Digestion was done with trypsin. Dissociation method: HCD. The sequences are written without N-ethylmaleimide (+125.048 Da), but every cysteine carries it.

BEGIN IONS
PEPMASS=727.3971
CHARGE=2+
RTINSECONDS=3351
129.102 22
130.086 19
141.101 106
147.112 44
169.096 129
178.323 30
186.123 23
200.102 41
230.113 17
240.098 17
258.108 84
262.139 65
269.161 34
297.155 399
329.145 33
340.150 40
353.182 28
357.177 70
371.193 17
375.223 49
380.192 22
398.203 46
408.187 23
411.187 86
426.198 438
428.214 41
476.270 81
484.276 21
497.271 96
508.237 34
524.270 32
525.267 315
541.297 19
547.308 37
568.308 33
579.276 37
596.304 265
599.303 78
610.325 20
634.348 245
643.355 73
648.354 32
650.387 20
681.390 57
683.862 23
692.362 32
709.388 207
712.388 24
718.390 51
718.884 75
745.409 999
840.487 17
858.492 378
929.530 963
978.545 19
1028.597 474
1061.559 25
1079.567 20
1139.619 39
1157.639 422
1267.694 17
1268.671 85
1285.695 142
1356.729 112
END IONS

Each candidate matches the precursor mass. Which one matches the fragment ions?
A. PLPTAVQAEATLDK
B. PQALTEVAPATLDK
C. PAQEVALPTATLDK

C, sequence PAQEVALPTATLDK. Ion matches (b and y): 7 for A, 9 for B and 21 for C.

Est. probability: 99%
Fragment matches: y1 = 147.11 | y2 = 262.14 | y3 = 375.22 | y4 = 476.27 | y5 = 547.31 | y6 = 648.35 | y7 = 745.41 | y8 = 858.49 | y9 = 929.53 | y10 = 1028.60 | y11 = 1157.64 | y12 = 1285.70 | y12++ = 643.36 | y13 = 1356.73 | b2 = 169.10 | b3 = 297.16 | b4 = 426.20 | b5 = 525.27 | b6 = 596.30 | b7 = 709.39 | b11 = 1079.57 | y1-H2O = 129.10 | y1-NH3 = 130.09 | y8-H2O = 840.49 | y11-H2O = 1139.62 | y12-H2O = 1267.69 | y12-NH3 = 1268.67 | y12-H2O++ = 634.35 | b4-H2O = 408.19 | b5-NH3 = 508.24 | b6-NH3 = 579.28 | b7-NH3 = 692.36 | b11-H2O = 1061.56 | a2 = 141.10 | a3 = 269.16 | a4 = 398.20 | a5 = 497.27 | a6 = 568.31 | a7 = 681.39 | precursor-H2O++ = 718.39 | precursor-NH3++ = 718.88 | internal AQ = 200.10 | internal QE-CO = 230.11 | internal QE-H2O = 240.10 | internal QE = 258.11 | internal AQE = 329.15 | internal QEV = 357.18 | internal PTAT = 371.19 | internal AQEV = 428.21 | internal PTATL = 484.28 | internal PTATLD = 599.30